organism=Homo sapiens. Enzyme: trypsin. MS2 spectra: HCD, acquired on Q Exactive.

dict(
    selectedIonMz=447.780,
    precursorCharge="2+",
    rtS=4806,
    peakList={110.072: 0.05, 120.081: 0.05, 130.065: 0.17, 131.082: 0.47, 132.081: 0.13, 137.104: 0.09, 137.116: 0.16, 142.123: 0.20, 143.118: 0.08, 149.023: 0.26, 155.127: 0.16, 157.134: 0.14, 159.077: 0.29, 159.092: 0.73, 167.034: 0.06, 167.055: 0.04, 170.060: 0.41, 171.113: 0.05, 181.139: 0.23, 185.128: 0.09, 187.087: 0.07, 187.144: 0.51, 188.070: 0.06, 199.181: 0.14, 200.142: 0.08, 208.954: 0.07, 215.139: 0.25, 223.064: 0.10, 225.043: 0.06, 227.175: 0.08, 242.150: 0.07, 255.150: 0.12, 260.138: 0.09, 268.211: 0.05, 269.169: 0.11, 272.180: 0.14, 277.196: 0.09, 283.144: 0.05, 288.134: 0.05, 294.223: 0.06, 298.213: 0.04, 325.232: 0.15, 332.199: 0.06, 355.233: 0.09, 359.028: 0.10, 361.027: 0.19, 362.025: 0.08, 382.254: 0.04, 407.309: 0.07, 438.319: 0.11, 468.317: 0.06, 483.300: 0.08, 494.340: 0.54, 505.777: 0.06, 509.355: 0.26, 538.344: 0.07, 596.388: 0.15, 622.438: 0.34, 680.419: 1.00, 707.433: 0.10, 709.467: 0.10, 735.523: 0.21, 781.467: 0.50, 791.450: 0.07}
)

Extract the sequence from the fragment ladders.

Neutral mass 893.545 Da (precursor m/z 447.780, 2+).

y-ion series, C-terminus onward, starting at 19.018 (water plus a proton):
y1 181.139: +162.121 = R(+6.02)
y2 294.223: +113.084 = L/I
y3 407.309: +113.086 = L/I
y4 494.340: +87.031 = S
y5 680.419: +186.079 = W
y6 781.467: +101.048 = T
Difference between MH+ and the last y ion: 113.09 = L/I

Answer: the peptide is ITWSIIR[Label:13C(6)], with calculated mass 893.543 Da. Caveat: nothing in these steps tells L from I.

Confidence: 99%
Labelled peaks:
y1: 181.139
y2: 294.223
y3: 407.309
y4: 494.340
y5: 680.419
y6: 781.467
b2: 215.139
y2-NH3: 277.196
y5-NH3^2: 332.199
a2: 187.144
Imm-W: 159.092